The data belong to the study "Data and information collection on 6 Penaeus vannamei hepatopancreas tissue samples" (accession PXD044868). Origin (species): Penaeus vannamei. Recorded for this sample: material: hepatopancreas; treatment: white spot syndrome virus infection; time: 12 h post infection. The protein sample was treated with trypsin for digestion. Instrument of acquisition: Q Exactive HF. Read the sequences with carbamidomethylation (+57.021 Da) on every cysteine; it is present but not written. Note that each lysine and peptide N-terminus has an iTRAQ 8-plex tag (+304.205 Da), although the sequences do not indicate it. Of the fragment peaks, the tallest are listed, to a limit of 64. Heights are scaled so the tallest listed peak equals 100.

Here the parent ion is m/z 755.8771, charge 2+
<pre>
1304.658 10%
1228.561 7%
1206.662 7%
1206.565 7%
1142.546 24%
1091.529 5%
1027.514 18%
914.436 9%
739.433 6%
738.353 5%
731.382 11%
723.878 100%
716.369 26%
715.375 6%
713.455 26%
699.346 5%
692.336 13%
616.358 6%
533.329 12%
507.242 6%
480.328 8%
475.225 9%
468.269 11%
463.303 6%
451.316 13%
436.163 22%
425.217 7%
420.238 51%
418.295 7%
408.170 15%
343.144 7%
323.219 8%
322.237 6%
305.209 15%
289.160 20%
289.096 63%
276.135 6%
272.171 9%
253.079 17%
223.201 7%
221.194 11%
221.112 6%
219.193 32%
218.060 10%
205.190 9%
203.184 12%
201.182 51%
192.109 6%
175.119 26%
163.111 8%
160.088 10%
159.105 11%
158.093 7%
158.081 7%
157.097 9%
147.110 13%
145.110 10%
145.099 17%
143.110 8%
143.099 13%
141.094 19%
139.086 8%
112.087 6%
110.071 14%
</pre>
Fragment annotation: 175.119 -> y1, 289.160 -> y3, 475.225 -> y5, 716.369 -> y7, 1091.529 -> y10, 420.238 -> b1, 533.329 -> b2, 158.093 -> y1-NH3, 699.346 -> y7-NH3, 914.436 -> y9-CH4SO, 1027.514 -> y10-CH4SO, 616.358 -> b3-CH4SO, 723.878 -> precursor-CH4SO^2, 112.087 -> immonium R-NH3
Peptide matches:
- DLM[+15.9949]DQIGEGGR, medium, 65%
- DLM[+15.9949]DQLGEGGR, very low, 35%
These differ only by I and L, which have the same mass.